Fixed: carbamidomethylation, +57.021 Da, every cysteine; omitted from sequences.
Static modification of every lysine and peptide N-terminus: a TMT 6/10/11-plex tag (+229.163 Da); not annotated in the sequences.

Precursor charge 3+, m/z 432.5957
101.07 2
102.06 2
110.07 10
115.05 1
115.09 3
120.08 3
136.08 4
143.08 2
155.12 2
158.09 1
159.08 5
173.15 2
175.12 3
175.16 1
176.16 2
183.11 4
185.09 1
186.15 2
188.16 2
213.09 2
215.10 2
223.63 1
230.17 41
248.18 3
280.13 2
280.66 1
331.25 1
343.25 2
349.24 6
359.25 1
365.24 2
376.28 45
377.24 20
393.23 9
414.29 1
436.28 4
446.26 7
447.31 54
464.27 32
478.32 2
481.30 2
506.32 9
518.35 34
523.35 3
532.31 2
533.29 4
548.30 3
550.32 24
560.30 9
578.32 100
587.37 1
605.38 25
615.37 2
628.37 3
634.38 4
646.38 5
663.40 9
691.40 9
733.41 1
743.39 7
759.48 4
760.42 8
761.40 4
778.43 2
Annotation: y1 +K at 376.28 | y2 +A at 447.31 | y3 +A at 518.35 | y4 +S at 605.38 | b1 +F at 377.24 | b2 +S at 464.27 | b3 +N at 578.32 | b4 +I at 691.40 | b5 +S at 778.43 | y1-NH3 at 359.25 | y4-H2O at 587.37 | b2-H2O at 446.26 | b3-H2O at 560.30 | b5-H2O at 760.42 | b5-NH3 at 761.40 | a1 at 349.24 | a2 at 436.28 | a3 at 550.32 | a4 at 663.40 | internal-AA-CO at 115.09 | internal-AA at 143.08 | internal-SA at 159.08 | Imm-F at 120.08 | cleaved tag at 230.17
Rank 1: FSNISAAK, probability 99%
Modifications: only the fixed ones | Theoretical neutral mass: 1294.7651 Da | Share of listed intensity explained: 80%

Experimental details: Origin (species): Homo sapiens. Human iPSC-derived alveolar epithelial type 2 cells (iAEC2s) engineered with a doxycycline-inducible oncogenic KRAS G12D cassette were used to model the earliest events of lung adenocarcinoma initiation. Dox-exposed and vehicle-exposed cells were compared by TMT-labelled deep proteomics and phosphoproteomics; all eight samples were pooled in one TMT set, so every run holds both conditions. Sample conditions: strain: iPSC line with NKX2-1 GFP and SFTPC tdTomato reporters; material: iPSC-derived alveolar epithelial type 2 cells; genotype: doxycycline-inducible KRAS G12D in AAVS1; extract: whole proteome; tmt mix: doxycycline vs vehicle. The digestion used trypsin. Acquired on Q Exactive HF-X. The software merged each recognised isotope cluster into one peak at charge 1.